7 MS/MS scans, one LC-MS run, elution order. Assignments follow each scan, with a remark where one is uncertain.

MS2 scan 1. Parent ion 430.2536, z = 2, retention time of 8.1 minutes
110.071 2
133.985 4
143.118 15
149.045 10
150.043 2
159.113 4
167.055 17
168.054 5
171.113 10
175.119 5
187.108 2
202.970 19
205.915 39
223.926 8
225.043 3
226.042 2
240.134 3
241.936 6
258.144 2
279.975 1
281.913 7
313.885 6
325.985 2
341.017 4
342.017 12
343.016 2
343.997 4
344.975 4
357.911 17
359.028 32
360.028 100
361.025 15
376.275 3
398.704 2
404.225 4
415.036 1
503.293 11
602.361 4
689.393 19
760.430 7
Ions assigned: 175.119 = y1+ | 404.225 = y3+ | 503.293 = y4+ | 602.361 = y5+ | 689.393 = y6+ | 760.430 = y7+ | 171.113 = b2+ | 258.144 = b3+ | 240.134 = b3-H2O+ | 143.118 = a2+
First choice: VASVVQTR, near certain, 99%
Molecular formula: C36H66N12O12
Theoretical neutral mass: 858.4923 Da
Matched intensity: 19%
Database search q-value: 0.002

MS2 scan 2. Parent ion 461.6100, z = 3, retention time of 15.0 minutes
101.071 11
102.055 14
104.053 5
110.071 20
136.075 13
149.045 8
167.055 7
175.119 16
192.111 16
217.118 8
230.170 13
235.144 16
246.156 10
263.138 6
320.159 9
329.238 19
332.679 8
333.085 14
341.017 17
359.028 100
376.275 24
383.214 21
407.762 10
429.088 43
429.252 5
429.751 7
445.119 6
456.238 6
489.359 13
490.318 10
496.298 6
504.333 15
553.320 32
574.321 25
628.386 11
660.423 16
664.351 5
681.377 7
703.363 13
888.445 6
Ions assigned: 376.275 = y1+ | 490.318 = y2+ | 628.386 = b4+ | 101.071 = imm. Q | 110.071 = imm. H | 230.170 = whole tag
First choice: [TMT6plex]-AVLN[Deamidated]HQNK[TMT6plex], toss-up, 40%; else [TMT6plex]-FLEM[Oxidation]LQK[TMT6plex], long shot, 5%

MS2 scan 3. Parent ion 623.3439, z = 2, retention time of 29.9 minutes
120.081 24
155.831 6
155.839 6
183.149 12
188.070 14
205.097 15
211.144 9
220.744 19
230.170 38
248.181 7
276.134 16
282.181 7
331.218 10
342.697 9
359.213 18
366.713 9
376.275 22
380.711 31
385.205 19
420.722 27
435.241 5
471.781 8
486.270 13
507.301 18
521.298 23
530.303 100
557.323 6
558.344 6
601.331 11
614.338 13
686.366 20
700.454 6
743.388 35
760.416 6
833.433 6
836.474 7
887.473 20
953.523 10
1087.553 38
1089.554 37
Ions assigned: 205.097 = y1+ | 276.134 = y2+ | 486.270 = y4+ | 887.473 = y8+ | 359.213 = b1+ | 760.416 = b5+ | 380.711 = b5++ | 521.298 = b8++ | 743.388 = b5-NH3+ | 420.722 = b6-NH3++ | 953.523 = b7-NH3+ | 331.218 = a1+ | 614.338 = p-H2O++ | 282.181 = int PLA | 230.170 = whole tag
First choice: [TMT6plex]-ESGTRPLAW, very likely, 95%
Molecular formula: C53[13C]4H89N14[15N]O16
Theoretical neutral mass: 1244.6716 Da
Matched intensity: 40%
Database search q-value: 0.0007

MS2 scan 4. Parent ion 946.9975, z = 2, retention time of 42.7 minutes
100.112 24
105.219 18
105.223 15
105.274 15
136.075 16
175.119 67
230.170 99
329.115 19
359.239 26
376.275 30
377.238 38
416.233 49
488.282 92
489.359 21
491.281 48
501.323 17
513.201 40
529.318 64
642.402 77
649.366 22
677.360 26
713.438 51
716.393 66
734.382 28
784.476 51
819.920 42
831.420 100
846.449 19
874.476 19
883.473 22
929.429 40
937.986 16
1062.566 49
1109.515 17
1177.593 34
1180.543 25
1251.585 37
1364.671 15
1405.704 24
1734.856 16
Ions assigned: 175.119 = y1+ | 359.239 = y3+ | 488.282 = y4+ | 716.393 = y6+ | 831.420 = y7+ | 1109.515 = y9+ | 1180.543 = y10+ | 1251.585 = y11+ | 1364.671 = y12+ | 416.233 = b2+ | 529.318 = b3+ | 642.402 = b4+ | 713.438 = b5+ | 784.476 = b6+ | 1062.566 = b8+ | 1177.593 = b9+ | 1405.704 = b11+ | 929.429 = y8-NH3+ | 501.323 = a3+ | 937.986 = p-H2O++ | 136.075 = imm. Y | 230.170 = whole tag
First choice: [TMT6plex]-GELIAAYN[Deamidated]DIDEIAR, near certain, 99%
Molecular formula: C80[13C]4H134N19[15N]O29
Theoretical neutral mass: 1891.9730 Da
Matched intensity: 69%
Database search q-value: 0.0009

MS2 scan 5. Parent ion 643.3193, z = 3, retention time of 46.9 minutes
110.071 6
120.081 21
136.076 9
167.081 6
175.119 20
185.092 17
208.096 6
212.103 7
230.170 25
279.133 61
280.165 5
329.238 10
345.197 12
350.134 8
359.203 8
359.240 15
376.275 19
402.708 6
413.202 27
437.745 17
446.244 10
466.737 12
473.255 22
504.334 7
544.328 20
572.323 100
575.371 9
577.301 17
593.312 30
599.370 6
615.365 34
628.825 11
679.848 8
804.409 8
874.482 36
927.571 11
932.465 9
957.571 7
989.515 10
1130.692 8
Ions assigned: 279.133 = y2+ | 446.244 = b2+ | 593.312 = b3+ | 804.409 = b5+ | 932.465 = b6+ | 120.081 = imm. F | 136.076 = imm. Y | 230.170 = whole tag
First choice: [TMT6plex]-TDFPNQVNNVSGFPY, very likely, 90%
Molecular formula: C85[13C]4H127N20[15N]O27
Theoretical neutral mass: 1926.9315 Da
Matched intensity: 25%
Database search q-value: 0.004

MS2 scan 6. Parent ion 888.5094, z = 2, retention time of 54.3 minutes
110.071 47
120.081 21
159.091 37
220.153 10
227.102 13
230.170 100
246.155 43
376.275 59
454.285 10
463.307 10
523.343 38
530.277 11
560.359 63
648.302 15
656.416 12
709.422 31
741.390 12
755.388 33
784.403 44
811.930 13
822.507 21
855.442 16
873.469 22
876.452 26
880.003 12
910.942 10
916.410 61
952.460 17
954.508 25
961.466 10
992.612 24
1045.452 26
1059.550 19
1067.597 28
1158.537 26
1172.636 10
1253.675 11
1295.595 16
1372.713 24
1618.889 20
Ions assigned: 376.275 = y1+ | 523.343 = y2+ | 709.422 = y3+ | 822.507 = y4+ | 992.612 = y6+ | 454.285 = b2+ | 784.403 = b5+ | 855.442 = b6+ | 954.508 = b7+ | 1067.597 = b8+ | 1253.675 = b9+ | 120.081 = imm. F | 159.091 = imm. W | 230.170 = whole tag
First choice: [TMT6plex]-E[Dehydrated]LSQDAVLWFK[TMT6plex], likely, 70%; else [TMT6plex]-ELSQD[Dehydrated]AVLWFK[TMT6plex], long shot, 10%; else [TMT6plex]-ELS[Dehydrated]QDAVLWFK[TMT6plex], long shot, 5%

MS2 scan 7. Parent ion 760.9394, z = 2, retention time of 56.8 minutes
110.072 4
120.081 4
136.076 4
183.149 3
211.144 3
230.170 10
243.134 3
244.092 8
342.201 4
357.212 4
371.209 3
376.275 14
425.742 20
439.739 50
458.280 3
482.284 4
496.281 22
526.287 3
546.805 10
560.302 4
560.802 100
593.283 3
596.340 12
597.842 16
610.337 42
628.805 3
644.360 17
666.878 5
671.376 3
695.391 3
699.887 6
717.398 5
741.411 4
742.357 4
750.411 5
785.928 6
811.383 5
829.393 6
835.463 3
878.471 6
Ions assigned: 458.280 = b2+ | 644.360 = b3+ | 741.411 = b4+ | 878.471 = b5+ | 439.739 = b5++ | 496.281 = b6++ | 560.802 = b7++ | 610.337 = b8++ | 666.878 = b9++ | 695.391 = b10++ | 243.134 = int LE | 342.201 = int LEV | 110.072 = imm. H | 230.170 = whole tag
First choice: [TMT6plex]-EVWPHLEVIGL, near certain, 99%
Molecular formula: C70[13C]4H114N15[15N]O18
Theoretical neutral mass: 1519.8602 Da
Matched intensity: 63%
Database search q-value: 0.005

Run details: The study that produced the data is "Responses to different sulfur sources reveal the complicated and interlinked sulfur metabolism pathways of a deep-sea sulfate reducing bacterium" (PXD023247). The analysed material came from Oceanidesulfovibrio marinus. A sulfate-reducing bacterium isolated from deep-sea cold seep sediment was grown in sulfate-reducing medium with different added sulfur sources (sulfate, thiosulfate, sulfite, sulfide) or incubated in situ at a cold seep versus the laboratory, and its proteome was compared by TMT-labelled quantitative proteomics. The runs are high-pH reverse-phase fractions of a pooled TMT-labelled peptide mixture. Sample conditions: run type: fraction series; strain: CS1; material: cells. Digest: trypsin. Instrument: Q Exactive Plus (fragmentation by HCD).